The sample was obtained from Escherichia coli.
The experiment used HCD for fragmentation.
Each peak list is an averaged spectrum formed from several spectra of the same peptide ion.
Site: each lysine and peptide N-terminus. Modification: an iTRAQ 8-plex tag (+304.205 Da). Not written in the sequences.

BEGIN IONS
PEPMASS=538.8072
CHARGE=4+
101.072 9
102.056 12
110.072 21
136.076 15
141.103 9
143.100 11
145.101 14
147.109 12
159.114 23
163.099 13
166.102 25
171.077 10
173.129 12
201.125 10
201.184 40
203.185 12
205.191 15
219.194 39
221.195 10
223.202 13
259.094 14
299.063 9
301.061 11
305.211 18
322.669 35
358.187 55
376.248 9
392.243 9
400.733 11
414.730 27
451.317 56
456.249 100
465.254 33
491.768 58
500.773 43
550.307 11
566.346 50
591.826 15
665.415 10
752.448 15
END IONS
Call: SHDALTAVTSLSVDK
Estimated probability: 0.99
Cleavages seen: 11 of 14 | Source protein: Large ribosomal subunit protein bL32 (rpmF, P0A7N4) | Protein's organism: Escherichia coli | Order not shown by the fragments: H2-D3, T9-L11
Interpreted peaks: 451.317 -> y1 +K, 566.346 -> y2 +D, 665.415 -> y3 +V, 752.448 -> y4 +S, 392.243 -> b1 +S, 322.669 -> b3^2+ +HD, 358.187 -> b4^2+ +A, 414.730 -> b5^2+ +L, 465.254 -> b6^2+ +T, 500.773 -> b7^2+ +A, 550.307 -> b8^2+ +V, 456.249 -> b6-H2O^2+, 491.768 -> b7-H2O^2+, 591.826 -> b9-H2O^2+, 173.129 -> int(VT-CO), 201.125 -> int(VT), 110.072 -> imm(H), 305.211 -> cleaved tag